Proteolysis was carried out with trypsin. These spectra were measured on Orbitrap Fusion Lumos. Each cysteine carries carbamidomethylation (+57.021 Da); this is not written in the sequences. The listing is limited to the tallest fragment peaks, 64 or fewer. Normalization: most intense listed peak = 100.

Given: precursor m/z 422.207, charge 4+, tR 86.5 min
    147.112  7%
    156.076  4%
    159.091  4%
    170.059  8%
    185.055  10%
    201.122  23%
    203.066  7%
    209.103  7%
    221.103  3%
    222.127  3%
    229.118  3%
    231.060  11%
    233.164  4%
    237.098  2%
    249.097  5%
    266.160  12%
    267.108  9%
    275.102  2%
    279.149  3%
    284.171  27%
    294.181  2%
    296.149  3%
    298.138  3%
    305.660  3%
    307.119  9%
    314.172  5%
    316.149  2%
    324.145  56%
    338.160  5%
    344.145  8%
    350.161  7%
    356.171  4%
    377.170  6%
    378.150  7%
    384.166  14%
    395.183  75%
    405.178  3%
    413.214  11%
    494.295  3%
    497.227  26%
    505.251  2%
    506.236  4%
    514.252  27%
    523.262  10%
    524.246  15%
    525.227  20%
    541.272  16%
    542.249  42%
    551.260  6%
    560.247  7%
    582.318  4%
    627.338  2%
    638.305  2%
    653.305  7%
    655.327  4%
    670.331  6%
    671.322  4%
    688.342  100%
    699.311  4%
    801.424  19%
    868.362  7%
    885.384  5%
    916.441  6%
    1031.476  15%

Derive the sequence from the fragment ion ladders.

At charge 4+, a precursor m/z of 422.207 gives a neutral mass of 1684.799 Da.

y ladder as read from the C-terminus, with water plus a proton (19.018) as the base:
y1 147.112: +128.094 = K
y2 284.171: +137.059 = H
y3 413.214: +129.043 = E
y4 541.272: +128.058 = Q
y5 688.342: +147.070 = F
y6 801.424: +113.082 = L/I
y7 916.441: +115.017 = D
y8 1031.476: +115.035 = D
Whole peptide (MH+) minus the last y ion: 654.33 = a stretch of undetermined residues

The b-ion series, read from the N-terminus, with a start of 1.007 (one proton):
b2 324.145: +323.138 = maybe H + W; order not shown
b3 395.183: +71.038 = A
b4 542.249: +147.066 = F
b5 655.327: +113.078 = L/I
b7 885.384: +230.057 = maybe D + D

Together the steps give [323.138]AFLDDLFQEHK, with each open stretch written as its mass. L = Leu or Ile.

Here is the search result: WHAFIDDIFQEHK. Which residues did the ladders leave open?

323.138 = WH (calculated 323.138)
The whole peptide comes to 1684.800 Da, against 1684.799 measured.

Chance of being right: 99%
Fragment assignments:
| m/z | ion |
|---|---|
| 688.342 | y5 |
| 395.183 | b3 |
| 324.145 | b2 |
| 542.249 | b4 |
| 514.252 | a4 |
| 284.171 | y2 |
| 201.122 | int(ID-CO) |
| 801.424 | y6 |
| 541.272 | y4 |
| 1031.476 | y8 |
| 266.160 | y2-H2O |
| 231.060 | int(DD) |
| 413.214 | y3 |
| 523.262 | y4-H2O |
| 267.108 | int(EH) |
| 344.145 | int(IDD) |
| 203.066 | int(DD-CO) |
| 147.112 | y1 |
| 209.103 | int(HA) |
| 916.441 | y7 |
| 670.331 | y5-H2O |
| 377.170 | b3-H2O |
| 249.097 | int(EH-H2O) |
| 885.384 | b7 |
| 356.171 | int(HAF) |
| 655.327 | b5 |
| 159.091 | immonium W |
| 229.118 | int(ID) |
| 405.178 | int(FQE) |
| 296.149 | a2 |
| 627.338 | a5 |